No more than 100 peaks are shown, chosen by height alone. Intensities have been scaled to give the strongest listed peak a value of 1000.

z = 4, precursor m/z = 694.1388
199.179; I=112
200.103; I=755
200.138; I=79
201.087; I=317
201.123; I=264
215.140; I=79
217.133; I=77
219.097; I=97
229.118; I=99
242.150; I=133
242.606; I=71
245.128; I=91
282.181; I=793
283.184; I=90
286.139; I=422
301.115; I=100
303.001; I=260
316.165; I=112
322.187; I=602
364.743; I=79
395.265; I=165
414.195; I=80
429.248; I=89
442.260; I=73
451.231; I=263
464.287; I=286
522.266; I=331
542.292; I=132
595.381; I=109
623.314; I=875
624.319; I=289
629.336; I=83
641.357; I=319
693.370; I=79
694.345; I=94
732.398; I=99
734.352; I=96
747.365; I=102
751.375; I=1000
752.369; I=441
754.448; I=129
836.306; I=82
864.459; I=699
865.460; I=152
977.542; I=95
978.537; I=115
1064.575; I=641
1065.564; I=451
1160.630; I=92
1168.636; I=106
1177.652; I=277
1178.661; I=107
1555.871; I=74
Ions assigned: b2 at 200.103, int. AE at 201.087, int. TV at 201.123, int. FP-CO at 217.133, int. ID at 229.118, int. QI at 242.150, int. FP at 245.128, int. PAL at 282.181, int. PAL 13C at 283.184, int. DAN at 301.115, int. FPA at 316.165, y2 at 322.187, int. PALI at 395.265, int. IDAN at 414.195, int. IFPA at 429.248, y3 at 451.231, y4 at 522.266, b5 at 542.292, int. PALISI at 595.381, y5 at 623.314, y5 13C at 624.319, b6 at 641.357, y6-NH3 at 734.352, y6 at 751.375, b7 at 754.448, y7 at 864.459, y7 13C at 865.460, y8 at 977.542, y8 13C at 978.537, y9 at 1064.575, y10-NH3 at 1160.630, y10 at 1177.652, y10 13C at 1178.661
Suggested sequence: AQIQTVIDANIFPALISILQTAEFR via the M+1 peak, probability 0.75; alternatively AQIQTVIDAN(deam)IFPALISILQTAEFR, probability 0.10
The 1 Da shift has two readings: isotope or deamidation.
Protein's organism: Homo sapiens

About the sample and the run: Organism: Homo sapiens. Recorded for this sample: material: cell line; strain: OVCAR3. Digested with trypsin. Frag. method: HCD.